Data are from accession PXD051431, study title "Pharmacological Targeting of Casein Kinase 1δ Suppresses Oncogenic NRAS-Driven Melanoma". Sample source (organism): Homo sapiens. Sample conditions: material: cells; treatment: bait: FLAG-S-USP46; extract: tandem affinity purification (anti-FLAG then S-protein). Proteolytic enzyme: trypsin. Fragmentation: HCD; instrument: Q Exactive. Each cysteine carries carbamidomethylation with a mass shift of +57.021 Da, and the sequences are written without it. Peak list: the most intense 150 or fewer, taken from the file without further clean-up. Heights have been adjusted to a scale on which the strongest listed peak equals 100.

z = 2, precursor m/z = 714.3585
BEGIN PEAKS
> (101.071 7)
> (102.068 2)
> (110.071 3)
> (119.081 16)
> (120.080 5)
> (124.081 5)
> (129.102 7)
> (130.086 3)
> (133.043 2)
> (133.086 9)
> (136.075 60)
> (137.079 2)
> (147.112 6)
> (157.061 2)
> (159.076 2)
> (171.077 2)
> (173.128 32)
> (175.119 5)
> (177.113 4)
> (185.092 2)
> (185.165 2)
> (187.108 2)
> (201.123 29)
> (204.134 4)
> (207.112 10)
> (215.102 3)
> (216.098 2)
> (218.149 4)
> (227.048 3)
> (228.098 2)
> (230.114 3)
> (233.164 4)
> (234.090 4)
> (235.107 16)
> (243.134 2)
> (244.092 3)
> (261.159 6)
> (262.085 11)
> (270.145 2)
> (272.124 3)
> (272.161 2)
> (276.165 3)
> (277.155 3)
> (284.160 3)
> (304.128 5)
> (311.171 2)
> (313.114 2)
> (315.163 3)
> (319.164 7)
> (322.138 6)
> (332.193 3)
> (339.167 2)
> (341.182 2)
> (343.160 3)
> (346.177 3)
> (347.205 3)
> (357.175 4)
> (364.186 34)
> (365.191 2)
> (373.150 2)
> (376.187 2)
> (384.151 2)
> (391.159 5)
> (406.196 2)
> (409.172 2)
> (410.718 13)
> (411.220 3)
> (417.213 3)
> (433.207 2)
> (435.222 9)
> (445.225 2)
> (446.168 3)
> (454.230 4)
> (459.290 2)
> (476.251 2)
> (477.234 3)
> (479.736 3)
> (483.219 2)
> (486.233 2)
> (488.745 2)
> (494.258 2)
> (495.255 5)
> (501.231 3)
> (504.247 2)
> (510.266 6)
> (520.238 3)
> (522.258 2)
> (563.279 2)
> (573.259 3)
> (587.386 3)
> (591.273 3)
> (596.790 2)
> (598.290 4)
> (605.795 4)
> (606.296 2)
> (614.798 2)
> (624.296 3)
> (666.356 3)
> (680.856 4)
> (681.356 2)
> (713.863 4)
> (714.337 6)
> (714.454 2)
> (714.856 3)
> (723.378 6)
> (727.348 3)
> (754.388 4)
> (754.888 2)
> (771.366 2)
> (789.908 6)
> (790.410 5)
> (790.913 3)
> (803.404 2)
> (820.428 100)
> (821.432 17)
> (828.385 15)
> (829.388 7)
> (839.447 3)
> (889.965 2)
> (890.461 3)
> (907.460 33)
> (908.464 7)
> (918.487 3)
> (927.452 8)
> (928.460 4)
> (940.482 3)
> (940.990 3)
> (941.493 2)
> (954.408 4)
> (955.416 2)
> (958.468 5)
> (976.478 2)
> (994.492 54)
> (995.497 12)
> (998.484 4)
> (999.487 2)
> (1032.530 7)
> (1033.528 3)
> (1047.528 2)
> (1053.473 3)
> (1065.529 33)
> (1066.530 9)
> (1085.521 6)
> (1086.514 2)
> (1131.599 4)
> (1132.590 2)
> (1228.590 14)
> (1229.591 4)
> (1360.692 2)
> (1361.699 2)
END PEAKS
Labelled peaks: 147.11 (y1 +K), 204.13 (y2 +G), 332.19 (y3 +Q), 495.26 (y4 +Y), 624.30 (y5 +E), 771.37 (y6 +F), 828.39 (y7 +G), 927.45 (y8 +V), 998.48 (y9 +A), 1085.52 (y10 +S), 215.10 (b2 +VD), 129.10 (y1-H2O), 130.09 (y1-NH3), 315.16 (y3-NH3), 187.11 (a2), 101.07 (immonium Q), 120.08 (immonium F), 136.08 (immonium Y), 137.08 (immonium Y+i), 829.39 (y7+i), 928.46 (y8+i), 999.49 (y9+i)
Proposed peptide: VDKSAVGFEYQGK
Confidence: very high
Share of listed intensity explained: 17%; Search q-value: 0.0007; Protein match: Src substrate cortactin (CTTN, Q14247); Protein positions: 206-218; Organism: Homo sapiens; Residues the ladder does not order: V1-D2
Probable second peptide in the scan: TCTTVAFTQVNSEDKGALAK, charge 3, m/z 714.36; its peaks: 218.15 (y2), 262.09 (b2), 459.29 (y5), 587.39 (y6), 918.49 (y9), 1032.53 (y10), 1131.60 (y11), 1360.69 (y13)